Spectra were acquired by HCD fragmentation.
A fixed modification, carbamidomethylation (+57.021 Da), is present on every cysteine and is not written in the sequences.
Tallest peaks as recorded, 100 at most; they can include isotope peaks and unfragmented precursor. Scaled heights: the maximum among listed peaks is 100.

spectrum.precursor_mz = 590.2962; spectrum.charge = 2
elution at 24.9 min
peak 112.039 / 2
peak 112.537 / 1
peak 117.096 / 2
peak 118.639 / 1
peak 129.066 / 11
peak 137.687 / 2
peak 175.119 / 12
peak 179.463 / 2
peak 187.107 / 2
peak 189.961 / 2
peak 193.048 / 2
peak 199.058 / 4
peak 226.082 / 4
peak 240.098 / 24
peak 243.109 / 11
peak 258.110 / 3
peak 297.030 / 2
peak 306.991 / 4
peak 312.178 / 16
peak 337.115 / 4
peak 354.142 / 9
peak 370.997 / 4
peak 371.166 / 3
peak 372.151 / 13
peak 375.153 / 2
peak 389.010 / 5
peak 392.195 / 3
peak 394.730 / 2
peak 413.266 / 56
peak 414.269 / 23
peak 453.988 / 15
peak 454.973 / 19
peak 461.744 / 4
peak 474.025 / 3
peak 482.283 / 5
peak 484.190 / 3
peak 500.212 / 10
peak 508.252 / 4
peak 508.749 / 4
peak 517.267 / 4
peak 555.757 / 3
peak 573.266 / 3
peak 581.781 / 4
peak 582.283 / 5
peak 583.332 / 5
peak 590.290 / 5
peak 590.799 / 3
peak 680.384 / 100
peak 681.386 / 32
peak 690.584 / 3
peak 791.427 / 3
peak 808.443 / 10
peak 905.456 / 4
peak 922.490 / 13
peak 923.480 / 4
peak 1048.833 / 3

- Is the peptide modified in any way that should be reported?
  Yes, as follows: acetylation on the N-terminus.

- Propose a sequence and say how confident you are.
  [+42.0106]-SQNQPTGIHR, secure, 99%

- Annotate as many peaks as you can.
  175.12  y1
240.10  b2-H2O
243.11  int(QN)
258.11  b2
312.18  y2
354.14  b3-H2O
371.17  int(QNQ)
372.15  b3
461.74  y8²⁺
482.28  y4
500.21  b4
517.27  y9-NH3²⁺
581.78  p-NH3²⁺
582.28  p-NH3²⁺+i
583.33  y5
680.38  y6
681.39  y6+i
808.44  y7
905.46  y8-NH3
922.49  y8